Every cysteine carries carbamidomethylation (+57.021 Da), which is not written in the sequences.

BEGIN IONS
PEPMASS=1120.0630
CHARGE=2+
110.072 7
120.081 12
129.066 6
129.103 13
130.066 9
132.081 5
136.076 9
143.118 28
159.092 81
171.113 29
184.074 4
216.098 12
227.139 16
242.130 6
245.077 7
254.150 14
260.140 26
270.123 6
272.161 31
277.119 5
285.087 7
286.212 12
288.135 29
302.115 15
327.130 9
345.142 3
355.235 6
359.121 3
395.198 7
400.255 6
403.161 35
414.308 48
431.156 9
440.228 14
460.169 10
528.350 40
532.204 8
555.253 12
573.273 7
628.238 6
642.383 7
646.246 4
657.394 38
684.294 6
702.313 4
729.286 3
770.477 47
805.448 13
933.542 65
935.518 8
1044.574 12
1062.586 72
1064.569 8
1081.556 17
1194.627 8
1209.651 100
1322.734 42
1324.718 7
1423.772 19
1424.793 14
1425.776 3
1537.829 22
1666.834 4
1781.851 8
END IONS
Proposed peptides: {"GITWDENTLFEYLENPK[+42.0470]K": "fairly confident"}
Monoisotopic mass: 2238.1208 Da
Matched intensity: 82%
Protein's organism: Neurospora crassa
Order not shown by the fragments: G1-I2, W4-D5, P16-K18
Annotated peaks: 120.081 imm F, 129.103 y1-H2O, 136.076 imm Y, 143.118 a2, 159.092 imm W, 171.113 b2, 216.098 internal NT, 245.077 internal DE, 254.150 b3-H2O, 260.140 internal TW-CO, 270.123 internal TW-H2O, 272.161 b3, 277.119 internal FE, 288.135 internal TW, 302.115 internal WD, 327.130 internal ENT-H2O, 345.142 internal ENT, 359.121 internal DEN, 403.161 internal TWD, 414.308 y3, 431.156 internal WDE, 440.228 b4-H2O, 460.169 internal DENT, 528.350 y4, 532.204 internal TWDE, 555.253 b5-H2O, 573.273 b5, 657.394 y5, 684.294 b6-H2O, 702.313 b6, 770.477 y6, 933.542 y7, 1044.574 y8-H2O, 1062.586 y8, 1209.651 y9, 1322.734 y10, 1423.772 y11, 1537.829 y12

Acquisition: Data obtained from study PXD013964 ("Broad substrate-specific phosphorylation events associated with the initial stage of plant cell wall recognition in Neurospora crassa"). The sample under study is from Neurospora crassa. The sample: strain: FGSC 2489; genotype: wild type; medium: Vogel's salts, pre-grown on 2% sucrose; treatment: D-galacturonic acid + L-rhamnose; dose: 1 mM each; time: 2 minute. Digested with trypsin. The mass spectrometer used for acquisition was Q Exactive.